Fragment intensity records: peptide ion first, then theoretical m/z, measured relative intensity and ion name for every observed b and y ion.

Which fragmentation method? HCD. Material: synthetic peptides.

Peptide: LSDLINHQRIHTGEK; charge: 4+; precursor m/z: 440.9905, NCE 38
147.113[66.0] = y1+
201.123[100.0] = b2+
276.155[11.0] = y2+
316.150[38.0] = b3+
333.177[39.0] = y3+
434.225[54.0] = y4+
484.767[10.0] = y8++
520.946[4.0] = y13+++
539.294[4.0] = b9++
553.297[41.0] = y9++
571.283[24.0] = y5+
610.318[56.0] = y10++
666.860[34.0] = y11++
684.367[8.0] = y6+
714.889[7.0] = b12++
723.402[22.0] = y12++
780.916[5.0] = y13++
824.432[4.0] = y14++
840.469[17.0] = y7+
968.527[19.0] = y8+
1105.586[7.0] = y9+
1219.629[8.0] = y10+

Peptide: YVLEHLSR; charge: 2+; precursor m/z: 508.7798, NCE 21
175.119[3.0] = y1+
256.651[3.0] = y4++
262.151[7.0] = y2+
263.139[52.0] = b2+
321.172[3.0] = y5++
375.235[8.0] = y3+
376.223[9.0] = b3+
377.714[77.0] = y6++
378.208[11.0] = b6++
427.248[20.0] = y7++
505.266[6.0] = b4+
512.294[29.0] = y4+
641.337[33.0] = y5+
642.325[9.0] = b5+
754.421[100.0] = y6+
755.409[20.0] = b6+
842.441[2.0] = b7+
853.489[4.0] = y7+

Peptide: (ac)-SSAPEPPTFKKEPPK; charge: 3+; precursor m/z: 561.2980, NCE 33
147.113[1.0] = y1+
217.082[4.0] = b2+
244.166[6.0] = y2+
288.119[3.0] = b3+
341.218[22.0] = y3+
470.261[2.0] = y4+
487.787[1.0] = y8++
536.313[10.0] = y9++
584.840[100.0] = y10++
598.356[2.0] = y5+
649.361[2.0] = y11++
697.888[11.0] = y12++
726.451[1.0] = y6+
873.519[1.0] = y7+
974.567[2.0] = y8+
1071.620[4.0] = y9+
1168.672[6.0] = y10+

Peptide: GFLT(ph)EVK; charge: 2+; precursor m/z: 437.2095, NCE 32
147.113[63.0] = y1+
205.097[50.0] = b2+
246.181[100.0] = y2+
335.165[9.0] = y5++
375.224[23.0] = y3+
408.699[8.0] = y6++
556.238[8.0] = y4+
669.322[15.0] = y5+

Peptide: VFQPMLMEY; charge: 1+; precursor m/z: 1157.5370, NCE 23
182.081[1.0] = y1+
375.203[8.0] = b3+
472.255[2.0] = b4+
603.296[9.0] = b5+
716.380[44.0] = b6+
783.342[100.0] = y6+
847.420[39.0] = b7+
911.400[14.0] = y7+
976.463[43.0] = b8+

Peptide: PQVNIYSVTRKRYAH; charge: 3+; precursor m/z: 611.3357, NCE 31
156.077[38.0] = y1+
226.119[54.0] = b2+
325.187[10.0] = b3+
390.177[1.0] = y3+
439.230[3.0] = b4+
552.314[2.0] = b5+
559.315[4.0] = y9++
640.847[17.0] = y10++
674.373[1.0] = y5+
697.389[8.0] = y11++
754.410[48.0] = y12++
803.944[100.0] = y13++
838.965[2.0] = b14++
867.974[54.0] = y14++